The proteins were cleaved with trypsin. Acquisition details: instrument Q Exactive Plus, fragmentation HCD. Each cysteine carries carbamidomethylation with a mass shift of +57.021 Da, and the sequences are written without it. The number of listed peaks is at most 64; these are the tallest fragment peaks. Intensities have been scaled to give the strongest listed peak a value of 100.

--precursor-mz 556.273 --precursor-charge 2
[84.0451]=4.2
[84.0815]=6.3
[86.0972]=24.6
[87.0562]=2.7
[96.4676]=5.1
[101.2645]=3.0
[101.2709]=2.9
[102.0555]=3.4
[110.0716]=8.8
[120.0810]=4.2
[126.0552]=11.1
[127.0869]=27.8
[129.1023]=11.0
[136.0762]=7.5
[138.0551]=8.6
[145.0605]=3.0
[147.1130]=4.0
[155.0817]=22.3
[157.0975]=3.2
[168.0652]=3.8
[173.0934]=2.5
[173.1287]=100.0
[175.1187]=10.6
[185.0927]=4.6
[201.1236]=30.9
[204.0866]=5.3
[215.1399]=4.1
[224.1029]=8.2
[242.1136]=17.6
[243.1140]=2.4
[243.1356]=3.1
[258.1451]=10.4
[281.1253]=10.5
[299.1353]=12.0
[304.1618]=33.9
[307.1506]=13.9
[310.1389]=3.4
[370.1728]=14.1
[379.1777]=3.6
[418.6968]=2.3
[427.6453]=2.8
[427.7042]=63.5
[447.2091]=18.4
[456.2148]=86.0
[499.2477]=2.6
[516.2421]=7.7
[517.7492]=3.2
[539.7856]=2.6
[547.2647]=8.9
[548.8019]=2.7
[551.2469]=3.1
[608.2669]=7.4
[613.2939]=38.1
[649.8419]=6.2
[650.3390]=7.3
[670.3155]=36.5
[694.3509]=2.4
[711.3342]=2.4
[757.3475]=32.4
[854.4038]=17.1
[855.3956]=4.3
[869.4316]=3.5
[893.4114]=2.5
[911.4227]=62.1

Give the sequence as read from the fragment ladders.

Precursor at m/z 556.273 and 2+, hence neutral mass 1110.531 Da.

y series (read from the C-terminus; start 19.018, water plus a proton):
y1 175.1187: +156.1009 = R
y2 304.1618: +129.0431 = E
y4 516.2421: +212.0803 = maybe D + P; order not shown
y5 613.2939: +97.0518 = P
y6 670.3155: +57.0216 = G
y7 757.3475: +87.0320 = S
y8 854.4038: +97.0563 = P
y9 911.4227: +57.0189 = G
The gap from the last y ion to the whole peptide (MH+) is 200.12, which corresponds to maybe L/I + S, or T + V; order not shown

The b series goes from the N-terminus, and its starting value is a proton (1.007):
b2 201.1236: +200.1163 = maybe L/I + S, or T + V; order not shown
b3 258.1451: +57.0215 = G
b ion 499.2477: +241.1026 = a gap that this step does not resolve

These singly charged ions give only part of the sequence: {200.1163}GPSGP{212.0803}ER.

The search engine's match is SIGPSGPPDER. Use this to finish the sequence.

Gap 200.1163 -> SI (200.116)
Gap 212.0803 -> PD (212.080)
Calculated mass 1110.531 Da; observed 1110.531 Da.

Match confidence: 99%
Matched peaks: 175.1187 -> y1 | 304.1618 -> y2 | 516.2421 -> y4 | 613.2939 -> y5 | 307.1506 -> y5^2 | 670.3155 -> y6 | 757.3475 -> y7 | 379.1777 -> y7^2 | 854.4038 -> y8 | 427.7042 -> y8^2 | 911.4227 -> y9 | 456.2148 -> y9^2 | 201.1236 -> b2 | 258.1451 -> b3 | 499.2477 -> b6 | 370.1728 -> y7-18^2 | 418.6968 -> y8-18^2 | 893.4114 -> y9-18 | 447.2091 -> y9-18^2 | 173.1287 -> a2 | 547.2647 -> parent-18^2 | 127.0869 -> internal-GP-28 | 145.0605 -> internal-SG | 155.0817 -> internal-GP | 157.0975 -> internal-PS-28 | 185.0927 -> internal-PS | 224.1029 -> internal-GPS-18 | 242.1136 -> internal-GPS | 299.1353 -> internal-GPSG | 310.1389 -> internal-PPD | 551.2469 -> internal-PSGPPD | 84.0451 -> immonium E-18 | 86.0972 -> immonium L/I | 102.0555 -> immonium E